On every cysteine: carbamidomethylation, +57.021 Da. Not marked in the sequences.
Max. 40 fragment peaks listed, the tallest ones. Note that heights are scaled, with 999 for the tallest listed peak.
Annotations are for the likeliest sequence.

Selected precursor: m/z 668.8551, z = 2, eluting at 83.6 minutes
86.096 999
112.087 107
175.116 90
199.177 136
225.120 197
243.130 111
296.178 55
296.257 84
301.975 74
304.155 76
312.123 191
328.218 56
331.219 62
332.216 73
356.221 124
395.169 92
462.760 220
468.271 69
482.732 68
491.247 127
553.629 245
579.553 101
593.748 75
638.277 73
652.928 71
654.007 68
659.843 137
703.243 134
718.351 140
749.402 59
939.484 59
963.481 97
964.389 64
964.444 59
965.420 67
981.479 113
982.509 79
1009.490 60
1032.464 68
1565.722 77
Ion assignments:
ion	m/z
Imm-L/I	86.096
b2-H2O	225.120
precursor-H2O^2	659.843
y8^2	491.247
b3	356.221
y8	981.479
b2	243.130
Imm-R-NH3	112.087
y8-H2O	963.481
y1	175.116
y8-NH3^2	482.732
y2	331.219
y8-NH3	964.444
a3	328.218
Sequence: (+42.01)-SLIPSFFDGRR, probability 0.90
Modifications: acetylation on the N-terminus; Molecular formula: C61H93N17O17; Calculated mass: 1335.6935 Da; Share of listed intensity explained: 48%; From protein: SHSP domain-containing protein (L484_006031, W9QE91); Observed mass: 1335.696 Da; Stretches of unproven order: S1-L2, P4-G9

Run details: The sample is from Morus alba. Conditions of this sample: material: suspension culture cells; extract: total protein, phenol extraction, tryptic digest; time: 72 h. enzyme=trypsin. Fragmentation by CID; spectra measured on 6550 iFunnel Q-TOF LC/MS.